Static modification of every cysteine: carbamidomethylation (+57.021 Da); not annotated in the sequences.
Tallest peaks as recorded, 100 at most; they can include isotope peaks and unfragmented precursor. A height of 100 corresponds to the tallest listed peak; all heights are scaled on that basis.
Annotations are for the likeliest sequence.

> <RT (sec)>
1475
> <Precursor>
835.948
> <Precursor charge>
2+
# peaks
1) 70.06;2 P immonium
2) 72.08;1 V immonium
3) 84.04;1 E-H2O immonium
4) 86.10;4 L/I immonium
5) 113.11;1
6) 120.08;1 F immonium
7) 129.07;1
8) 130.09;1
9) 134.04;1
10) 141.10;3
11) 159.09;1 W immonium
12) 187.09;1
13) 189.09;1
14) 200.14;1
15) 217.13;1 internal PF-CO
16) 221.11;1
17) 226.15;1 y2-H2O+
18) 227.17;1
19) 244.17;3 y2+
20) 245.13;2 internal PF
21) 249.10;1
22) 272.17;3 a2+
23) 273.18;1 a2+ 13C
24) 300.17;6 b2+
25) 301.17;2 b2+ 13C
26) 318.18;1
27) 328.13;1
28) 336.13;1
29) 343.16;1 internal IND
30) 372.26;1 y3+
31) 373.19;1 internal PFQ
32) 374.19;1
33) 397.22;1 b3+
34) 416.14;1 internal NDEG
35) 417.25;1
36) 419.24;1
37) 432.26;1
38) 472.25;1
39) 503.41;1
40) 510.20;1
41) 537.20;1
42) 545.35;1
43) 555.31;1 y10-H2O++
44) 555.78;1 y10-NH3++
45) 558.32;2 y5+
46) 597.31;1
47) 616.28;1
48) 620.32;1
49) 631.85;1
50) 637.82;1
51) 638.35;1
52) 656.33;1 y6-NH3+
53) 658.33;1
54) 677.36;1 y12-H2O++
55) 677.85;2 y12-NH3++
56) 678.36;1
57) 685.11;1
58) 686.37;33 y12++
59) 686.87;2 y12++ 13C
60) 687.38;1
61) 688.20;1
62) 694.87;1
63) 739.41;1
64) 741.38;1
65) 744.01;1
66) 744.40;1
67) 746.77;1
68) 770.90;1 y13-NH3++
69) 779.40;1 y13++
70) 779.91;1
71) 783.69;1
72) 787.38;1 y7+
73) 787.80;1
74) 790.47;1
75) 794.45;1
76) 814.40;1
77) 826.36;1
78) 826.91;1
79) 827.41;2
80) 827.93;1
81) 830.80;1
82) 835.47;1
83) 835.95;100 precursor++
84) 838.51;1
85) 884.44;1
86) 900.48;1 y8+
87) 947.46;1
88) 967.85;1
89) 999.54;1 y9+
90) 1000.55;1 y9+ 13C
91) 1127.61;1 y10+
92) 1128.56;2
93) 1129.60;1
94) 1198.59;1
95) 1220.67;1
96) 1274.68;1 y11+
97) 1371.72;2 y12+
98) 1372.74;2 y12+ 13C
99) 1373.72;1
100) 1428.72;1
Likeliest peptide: LWPFQVINDEGKPK
Confidence: confident
Mods: none | Calculated monoisotopic mass: 1669.8828 Da | Explained intensity: 81% | Bonds covered: 10 of 13

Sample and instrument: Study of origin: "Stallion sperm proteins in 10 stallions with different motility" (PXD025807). The specimen is from Equus caballus. Protein digestion was performed with trypsin. Acquired with CID fragmentation.